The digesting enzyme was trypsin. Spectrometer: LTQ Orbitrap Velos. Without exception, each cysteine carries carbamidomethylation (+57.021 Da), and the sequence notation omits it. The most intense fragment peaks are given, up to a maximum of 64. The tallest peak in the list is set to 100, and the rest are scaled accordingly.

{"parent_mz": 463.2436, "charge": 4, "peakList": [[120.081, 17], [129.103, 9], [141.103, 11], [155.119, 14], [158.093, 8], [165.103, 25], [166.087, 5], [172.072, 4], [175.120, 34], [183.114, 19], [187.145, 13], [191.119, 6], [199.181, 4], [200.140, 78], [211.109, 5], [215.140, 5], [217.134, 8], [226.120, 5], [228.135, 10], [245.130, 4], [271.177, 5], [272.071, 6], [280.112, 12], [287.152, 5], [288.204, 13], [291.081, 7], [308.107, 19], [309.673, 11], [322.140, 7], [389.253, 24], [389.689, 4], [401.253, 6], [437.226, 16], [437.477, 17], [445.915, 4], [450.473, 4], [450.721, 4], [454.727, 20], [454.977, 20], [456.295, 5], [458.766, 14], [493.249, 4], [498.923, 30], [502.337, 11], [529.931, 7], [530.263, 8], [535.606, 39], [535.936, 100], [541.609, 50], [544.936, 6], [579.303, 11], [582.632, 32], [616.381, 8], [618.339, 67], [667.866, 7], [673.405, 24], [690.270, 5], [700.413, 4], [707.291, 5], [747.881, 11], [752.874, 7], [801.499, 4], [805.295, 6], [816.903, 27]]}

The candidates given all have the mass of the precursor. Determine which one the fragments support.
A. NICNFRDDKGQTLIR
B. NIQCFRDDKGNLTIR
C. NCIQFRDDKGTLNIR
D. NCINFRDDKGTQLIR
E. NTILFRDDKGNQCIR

Option B.

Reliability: 99%
Marked peaks: 120.08: imm(F) | 158.09: y1-NH3 | 175.12: y1 | 200.14: a2 | 211.11: b2-NH3 | 228.14: b2 | 271.18: y2-NH3 | 288.20: y2 | 389.25: y3 | 401.25: y7^2+ | 458.77: y8^2+ | 498.92: y12^3+ | 502.34: y4 | 541.61: y13^3+ | 579.30: y14^3+ | 616.38: y5 | 667.87: y11^2+ | 673.41: y6 | 747.88: y12^2+ | 801.50: y7